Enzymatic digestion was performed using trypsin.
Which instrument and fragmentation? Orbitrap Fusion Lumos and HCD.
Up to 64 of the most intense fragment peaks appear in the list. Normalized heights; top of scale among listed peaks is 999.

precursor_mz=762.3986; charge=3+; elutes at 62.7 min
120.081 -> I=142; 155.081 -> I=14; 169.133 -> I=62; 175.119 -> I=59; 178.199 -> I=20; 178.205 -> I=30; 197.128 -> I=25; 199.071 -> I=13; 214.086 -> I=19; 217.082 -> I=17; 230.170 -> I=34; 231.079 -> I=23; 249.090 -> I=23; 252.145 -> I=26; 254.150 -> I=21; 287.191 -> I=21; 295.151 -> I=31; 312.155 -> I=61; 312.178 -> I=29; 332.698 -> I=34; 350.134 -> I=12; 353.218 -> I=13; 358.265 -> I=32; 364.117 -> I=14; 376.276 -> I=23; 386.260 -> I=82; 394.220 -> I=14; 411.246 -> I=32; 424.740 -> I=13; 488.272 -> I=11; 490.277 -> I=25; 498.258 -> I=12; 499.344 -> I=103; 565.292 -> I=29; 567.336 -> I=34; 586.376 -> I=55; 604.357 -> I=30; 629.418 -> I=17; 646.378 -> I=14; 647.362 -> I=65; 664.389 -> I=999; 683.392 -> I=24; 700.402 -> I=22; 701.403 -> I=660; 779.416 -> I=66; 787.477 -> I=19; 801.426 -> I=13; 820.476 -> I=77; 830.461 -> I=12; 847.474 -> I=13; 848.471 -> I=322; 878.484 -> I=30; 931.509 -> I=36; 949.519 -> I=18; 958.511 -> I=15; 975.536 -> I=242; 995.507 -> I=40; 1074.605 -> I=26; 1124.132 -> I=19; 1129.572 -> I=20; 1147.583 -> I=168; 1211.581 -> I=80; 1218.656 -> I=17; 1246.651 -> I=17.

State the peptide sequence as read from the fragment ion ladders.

Given a precursor m/z of 762.3986 and a charge of 3+, the neutral mass equals 2284.174 Da.

Here is the y series, read from the C-terminus and starting from water plus a proton (19.018):
y1 175.119: +156.101 = R
y2 312.178: +137.059 = H
y3 411.246: +99.068 = V
y(n) 567.336: +156.090 = maybe R, or G + V; order not shown
y(n) 664.389: +97.053 = P
y(n) 779.416: +115.027 = D
y(n) 878.484: +99.068 = V
y(n) 975.536: +97.052 = P
y(n) 1074.605: +99.069 = V
End of the y ladder to MH+: 1210.58 = an unread stretch

b ladder as read from the N-terminus, with a proton (1.007) as the base:
b1 287.191: +286.184 = G with the terminal +229.16
b2 386.260: +99.069 = V
b3 499.344: +113.084 = L/I
b4 586.376: +87.032 = S
b5 701.403: +115.027 = D
b6 848.471: +147.068 = F
b7 995.507: +147.036 = M(+15.99)
b9 1211.581: +216.074 = maybe D + T, or E + S; order not shown

Combined: (tmt)-GVLSDFM(ox)[gap 216.074]VPVDP[gap 156.090]VHR. These steps give only the mass of each gap. Each L may be isoleucine.

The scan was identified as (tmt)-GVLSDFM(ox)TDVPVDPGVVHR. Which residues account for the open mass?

The gap of 216.074 is TD, calculated 216.075.
The gap of 156.090 is GV, calculated 156.090.
The peptide's calculated mass is 2284.172 Da.

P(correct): 0.99
Ion assignments: 120.081: F immonium | 155.081: PG internal | 169.133: VP-28 internal | 175.119: y1 | 197.128: VP internal | 199.071: TD-18 internal | 217.082: TD internal | 230.170: cleaved tag | 231.079: M(ox)T-18 internal | 249.090: M(ox)T internal | 254.150: PGV internal | 287.191: b1 | 295.151: y2-17 | 312.155: DVP internal | 312.178: y2 | 332.698: y6^2 | 350.134: SDF internal | 353.218: PGVV internal | 358.265: a2 | 364.117: M(ox)TD internal | 386.260: b2 | 394.220: y3-17 | 411.246: y3 | 488.272: y9^2 | 490.277: PGVVH internal | 499.344: b3 | 567.336: y5 | 586.376: b4 | 647.362: y6-17 | 664.389: y6 | 683.392: b5-18 | 701.403: b5 | 779.416: y7 | 820.476: a6 | 830.461: b6-18 | 848.471: b6 | 878.484: y8 | 931.509: b7-64 | 958.511: y9-17 | 975.536: y9 | 995.507: b7 | 1074.605: y10 | 1147.583: b9-64 | 1211.581: b9 | 1246.651: b10-64